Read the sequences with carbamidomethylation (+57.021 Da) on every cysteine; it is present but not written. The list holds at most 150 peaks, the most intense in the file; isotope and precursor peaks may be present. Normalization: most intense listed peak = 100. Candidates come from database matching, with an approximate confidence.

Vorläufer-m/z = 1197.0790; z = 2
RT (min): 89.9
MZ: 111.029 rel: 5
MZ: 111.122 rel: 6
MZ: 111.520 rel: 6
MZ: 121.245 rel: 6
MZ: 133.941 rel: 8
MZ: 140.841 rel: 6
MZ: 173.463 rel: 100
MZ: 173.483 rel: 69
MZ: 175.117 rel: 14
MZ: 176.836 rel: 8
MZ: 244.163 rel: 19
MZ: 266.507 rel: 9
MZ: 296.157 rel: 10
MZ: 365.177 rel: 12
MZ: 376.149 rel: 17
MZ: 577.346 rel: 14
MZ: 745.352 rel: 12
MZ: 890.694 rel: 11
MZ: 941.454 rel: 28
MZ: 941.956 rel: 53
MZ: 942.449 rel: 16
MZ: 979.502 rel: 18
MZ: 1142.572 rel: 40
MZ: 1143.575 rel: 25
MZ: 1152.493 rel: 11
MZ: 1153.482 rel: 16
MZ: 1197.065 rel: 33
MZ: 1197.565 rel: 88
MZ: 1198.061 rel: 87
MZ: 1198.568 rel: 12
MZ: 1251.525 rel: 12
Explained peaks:
175.12 → y1 +R
577.35 → y5
979.50 → y9
1142.57 → y10 +Y
941.45 → y16^2
296.16 → b3 +[-17.0265]-QIA
1152.49 → b10
365.18 → b4-H2O
1197.07 → precursor^2
376.15 → internal PYD
941.96 → y16^2 M+1
1143.58 → y10 M+1
1197.57 → precursor^2 M+1
1198.06 → precursor^2 M+2
1198.57 → precursor^2 M+3
Peptide candidates:
1. [-17.0265]-QIASEPYDQHVYSVTDFAALR (probable, 90%)
Molecular formula: C108H157N27O35
Calculated monoisotopic mass: 2392.1335 Da
Matched intensity: 60%
Backbone bonds with an ion: 7 of 20
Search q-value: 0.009
Measured neutral mass: 2392.143 Da
Order taken from the database: Q1-A3, S4-E5, P6-H10, S13-D16, F17-L20

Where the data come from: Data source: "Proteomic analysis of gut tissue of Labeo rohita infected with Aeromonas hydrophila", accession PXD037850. Organism(s): Labeo rohita. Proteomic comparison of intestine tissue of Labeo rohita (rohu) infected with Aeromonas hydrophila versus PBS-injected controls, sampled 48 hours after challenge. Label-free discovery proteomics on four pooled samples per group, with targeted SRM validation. Sample conditions: material: intestine tissue; treatment: vehicle (PBS injection); time: 48 hours post infection. Proteolysis was carried out with trypsin. Fragmentation by HCD; spectra measured on Orbitrap Fusion.